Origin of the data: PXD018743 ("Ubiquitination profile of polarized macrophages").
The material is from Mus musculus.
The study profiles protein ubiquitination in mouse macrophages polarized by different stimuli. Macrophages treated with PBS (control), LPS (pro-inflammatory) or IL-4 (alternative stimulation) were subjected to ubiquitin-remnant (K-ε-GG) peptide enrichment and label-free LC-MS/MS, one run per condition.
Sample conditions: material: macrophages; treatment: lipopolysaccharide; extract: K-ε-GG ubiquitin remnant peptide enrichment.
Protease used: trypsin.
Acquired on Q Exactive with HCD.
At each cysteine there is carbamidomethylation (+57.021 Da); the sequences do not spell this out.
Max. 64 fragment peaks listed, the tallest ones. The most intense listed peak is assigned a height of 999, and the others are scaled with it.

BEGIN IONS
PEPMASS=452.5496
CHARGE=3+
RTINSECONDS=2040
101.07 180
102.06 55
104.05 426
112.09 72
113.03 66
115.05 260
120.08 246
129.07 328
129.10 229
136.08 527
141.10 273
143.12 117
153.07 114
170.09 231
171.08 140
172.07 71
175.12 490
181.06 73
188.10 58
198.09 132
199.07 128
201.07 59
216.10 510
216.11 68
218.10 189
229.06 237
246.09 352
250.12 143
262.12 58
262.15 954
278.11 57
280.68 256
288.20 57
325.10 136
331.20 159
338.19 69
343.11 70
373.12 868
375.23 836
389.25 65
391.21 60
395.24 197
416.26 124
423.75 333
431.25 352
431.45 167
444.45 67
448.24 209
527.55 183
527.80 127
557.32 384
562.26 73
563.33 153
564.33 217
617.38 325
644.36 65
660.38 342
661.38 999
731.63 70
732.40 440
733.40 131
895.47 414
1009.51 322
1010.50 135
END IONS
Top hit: TNMNYDK(+114.04)LSR
Reliability: confident, 99%
Elemental formula: C55H90N18O20S | Calculated mass: 1354.6299 Da | Share of listed intensity explained: 39% | Bonds covered: 8 of 9 | Order not fixed by the main ion series: T1-N2
Peak assignments: 262.15 is y2 | 375.23 is y3 | 136.08 is Imm-Y | 216.10 is b2 | 175.12 is y1 | 732.40 is y5 | 104.05 is Imm-M | 895.47 is y6 | 617.38 is y4 | 1009.51 is y7 | 448.24 is y6++ | 198.09 is b2-H2O | 199.07 is b2-NH3 | 562.26 is y8-NH3++ | 112.09 is Imm-R-NH3 | 188.10 is a2